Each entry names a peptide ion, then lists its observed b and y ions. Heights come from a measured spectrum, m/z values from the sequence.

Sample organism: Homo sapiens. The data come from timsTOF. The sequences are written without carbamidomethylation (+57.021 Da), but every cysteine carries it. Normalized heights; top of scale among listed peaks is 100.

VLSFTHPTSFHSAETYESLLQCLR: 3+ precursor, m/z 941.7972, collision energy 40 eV
(447.260 34%) <b4>
(448.234 50%) <y3>
(576.292 100%) <y4>
(641.827 53%) <y10++>
(671.333 57%) <b12++>
(685.367 18%) <b6>
(689.376 67%) <y5>
(706.852 34%) <b13++>
(771.373 89%) <b14++>
(802.460 48%) <y6>
(821.897 57%) <b15++>
(853.912 48%) <y14++>
(889.492 39%) <y7>
(903.428 59%) <b16++>
(967.950 37%) <b17++>
(1011.466 43%) <b18++>
(1018.535 39%) <y8>
(1070.012 33%) <y18++>
(1117.568 29%) <b10>
(1189.066 6%) <y20++>
(1282.646 34%) <y10>
(1411.689 7%) <y11>

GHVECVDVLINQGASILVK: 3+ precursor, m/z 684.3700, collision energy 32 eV
(448.700 100%) <b8++>
(505.242 83%) <b9++>
(583.229 85%) <b5>
(682.298 45%) <b6>
(682.835 57%) <b12++>
(687.440 51%) <y7>
(797.325 29%) <b7>
(815.499 62%) <y8>
(896.393 22%) <b8>
(929.541 88%) <y9>
(1009.477 65%) <b9>
(1122.561 53%) <b10>

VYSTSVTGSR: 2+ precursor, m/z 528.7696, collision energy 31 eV
(420.220 71%) <y4>
(519.289 100%) <y5>
(606.321 48%) <y6>
(707.368 89%) <y7>
(794.400 62%) <y8>
(795.388 14%) <b8>
(957.464 48%) <y9>

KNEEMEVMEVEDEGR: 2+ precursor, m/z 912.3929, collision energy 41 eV
(476.210 100%) <y4>
(501.230 97%) <b4>
(704.321 44%) <y6>
(761.313 56%) <b6>
(833.364 48%) <y7>
(860.382 57%) <b7>

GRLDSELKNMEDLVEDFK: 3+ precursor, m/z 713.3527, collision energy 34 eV
(442.241 100%) <b4>
(637.314 37%) <b11++>
(637.319 48%) <y5>
(848.909 85%) <y14++>
(865.425 40%) <b15++>
(865.430 41%) <y7>
(962.964 83%) <y16++>